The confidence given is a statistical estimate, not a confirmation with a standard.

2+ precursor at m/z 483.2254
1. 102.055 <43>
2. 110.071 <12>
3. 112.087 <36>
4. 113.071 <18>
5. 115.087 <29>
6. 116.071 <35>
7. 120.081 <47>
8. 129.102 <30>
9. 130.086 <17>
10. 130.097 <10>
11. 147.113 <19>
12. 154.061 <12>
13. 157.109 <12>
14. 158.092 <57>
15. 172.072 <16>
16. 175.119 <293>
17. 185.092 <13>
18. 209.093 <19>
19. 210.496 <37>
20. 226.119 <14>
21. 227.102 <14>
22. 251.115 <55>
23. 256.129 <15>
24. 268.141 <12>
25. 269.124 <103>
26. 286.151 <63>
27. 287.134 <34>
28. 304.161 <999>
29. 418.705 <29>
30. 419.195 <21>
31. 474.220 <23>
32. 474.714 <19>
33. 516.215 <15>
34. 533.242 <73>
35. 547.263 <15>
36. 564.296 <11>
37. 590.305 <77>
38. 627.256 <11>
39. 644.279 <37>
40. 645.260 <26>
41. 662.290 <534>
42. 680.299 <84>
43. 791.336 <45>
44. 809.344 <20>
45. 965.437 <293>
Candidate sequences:
#1 ERFNDER, 0.99
Modifications: none; Backbone bonds with an ion: 5 of 6; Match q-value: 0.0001; Protein: DNA gyrase subunit A (gyrA, P05653); Protein positions: 477-483; Species: Bacillus subtilis; Order not fixed by the main ion series: F3-N4
Matched peaks:
1. 102.055 <43> = a1
2. 110.071 <12> = n/a
3. 112.087 <36> = immonium R-NH3
4. 113.071 <18> = n/a
5. 115.087 <29> = n/a
6. 116.071 <35> = n/a
7. 120.081 <47> = immonium F
8. 129.102 <30> = n/a
9. 130.086 <17> = n/a
10. 130.097 <10> = n/a
11. 147.113 <19> = n/a
12. 154.061 <12> = n/a
13. 157.109 <12> = y1-H2O
14. 158.092 <57> = y1-NH3
15. 172.072 <16> = n/a
16. 175.119 <293> = y1
17. 185.092 <13> = n/a
18. 209.093 <19> = n/a
19. 210.496 <37> = n/a
20. 226.119 <14> = n/a
21. 227.102 <14> = n/a
22. 251.115 <55> = n/a
23. 256.129 <15> = n/a
24. 268.141 <12> = b2-H2O
25. 269.124 <103> = b2-NH3
26. 286.151 <63> = b2
27. 287.134 <34> = y2-NH3
28. 304.161 <999> = y2
29. 418.705 <29> = y6^2+
30. 419.195 <21> = n/a
31. 474.220 <23> = parent-H2O^2+
32. 474.714 <19> = parent-NH3^2+
33. 516.215 <15> = n/a
34. 533.242 <73> = n/a
35. 547.263 <15> = b4
36. 564.296 <11> = n/a
37. 590.305 <77> = n/a
38. 627.256 <11> = n/a
39. 644.279 <37> = b5-H2O
40. 645.260 <26> = b5-NH3
41. 662.290 <534> = b5
42. 680.299 <84> = y5
43. 791.336 <45> = b6
44. 809.344 <20> = n/a
45. 965.437 <293> = n/a

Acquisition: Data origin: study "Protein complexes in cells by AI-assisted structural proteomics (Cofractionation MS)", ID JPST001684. The sample analysed here came from Bacillus subtilis subsp. subtilis str. 168. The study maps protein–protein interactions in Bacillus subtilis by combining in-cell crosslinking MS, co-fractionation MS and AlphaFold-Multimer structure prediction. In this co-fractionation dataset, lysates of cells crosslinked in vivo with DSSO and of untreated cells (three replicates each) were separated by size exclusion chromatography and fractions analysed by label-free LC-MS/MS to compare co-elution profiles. The proteins underwent trypsin digestion. Data acquired on Q Exactive.